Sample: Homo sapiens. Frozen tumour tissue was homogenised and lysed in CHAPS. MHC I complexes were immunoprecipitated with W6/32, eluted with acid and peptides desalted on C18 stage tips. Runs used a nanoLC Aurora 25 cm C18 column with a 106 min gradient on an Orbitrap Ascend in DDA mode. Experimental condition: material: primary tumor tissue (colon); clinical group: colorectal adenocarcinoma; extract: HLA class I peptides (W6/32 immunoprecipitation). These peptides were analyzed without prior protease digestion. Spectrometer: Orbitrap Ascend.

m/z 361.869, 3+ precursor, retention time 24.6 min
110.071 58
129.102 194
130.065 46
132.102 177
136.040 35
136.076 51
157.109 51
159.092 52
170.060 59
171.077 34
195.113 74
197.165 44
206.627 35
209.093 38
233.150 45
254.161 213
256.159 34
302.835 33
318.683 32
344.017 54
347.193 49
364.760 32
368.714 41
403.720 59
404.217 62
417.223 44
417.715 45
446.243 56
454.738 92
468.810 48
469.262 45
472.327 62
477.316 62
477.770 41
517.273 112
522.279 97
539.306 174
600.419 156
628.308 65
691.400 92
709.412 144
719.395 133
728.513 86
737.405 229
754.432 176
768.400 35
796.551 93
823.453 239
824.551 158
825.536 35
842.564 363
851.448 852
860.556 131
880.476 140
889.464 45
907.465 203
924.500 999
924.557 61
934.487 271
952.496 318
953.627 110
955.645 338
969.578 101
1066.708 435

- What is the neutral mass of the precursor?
  1082.585 Da; that is (m/z − 1.00728) times 3.

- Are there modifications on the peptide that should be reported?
  None.

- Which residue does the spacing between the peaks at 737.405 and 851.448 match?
  The separation is 114.043, consistent with asparagine (N) at residue mass 114.043.

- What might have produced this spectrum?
  1. RPREPTNTI | 99%

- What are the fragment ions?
  132.10 = y1+, 233.15 = y2+, 254.16 = b2+, 318.68 = b5++, 347.19 = y3+, 417.22 = b7-H2O++, 417.72 = b7-NH3++, 522.28 = b4-NH3+, 539.31 = b4+, 709.41 = a6+, 719.40 = b6-H2O+, 737.41 = b6+, 823.45 = a7+, 851.45 = b7+, 924.50 = a8+, 934.49 = b8-H2O+, 952.50 = b8+
Probable co-eluting peptide: KINKKRIAL (3+, m/z 361.92): 472.33 = y4+, 600.42 = y5+, 728.51 = y6+, 955.65 = y8+